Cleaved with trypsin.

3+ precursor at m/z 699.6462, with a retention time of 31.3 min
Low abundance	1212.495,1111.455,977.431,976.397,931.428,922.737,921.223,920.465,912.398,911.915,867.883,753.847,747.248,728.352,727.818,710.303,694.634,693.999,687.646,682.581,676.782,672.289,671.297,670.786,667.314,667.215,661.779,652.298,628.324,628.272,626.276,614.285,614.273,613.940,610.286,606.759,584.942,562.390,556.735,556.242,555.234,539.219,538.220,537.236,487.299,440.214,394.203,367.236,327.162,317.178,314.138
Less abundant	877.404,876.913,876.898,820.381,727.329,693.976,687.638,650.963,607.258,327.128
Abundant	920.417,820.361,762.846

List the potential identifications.
EQSLDALQTHY(ph)DELQAR
Assignment confidence: almost certain, 99%

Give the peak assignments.
b3-H2O+ 327.128
b4-H2O+ 440.214
y4+ 487.299
b5-H2O+ 555.234
y14+++ 584.942
y9++ 606.759
b6-H2O+ 626.276
y10-H2O++ 661.779
y10++ 670.786
p-NH3+++ 693.976
y11++ 727.329
y12-H2O++ 753.847
y12++ 762.846
y13++ 820.361
y14++ 876.898
y15-NH3++ 911.915
y15++ 920.417
y8+ 1111.455
y9+ 1212.495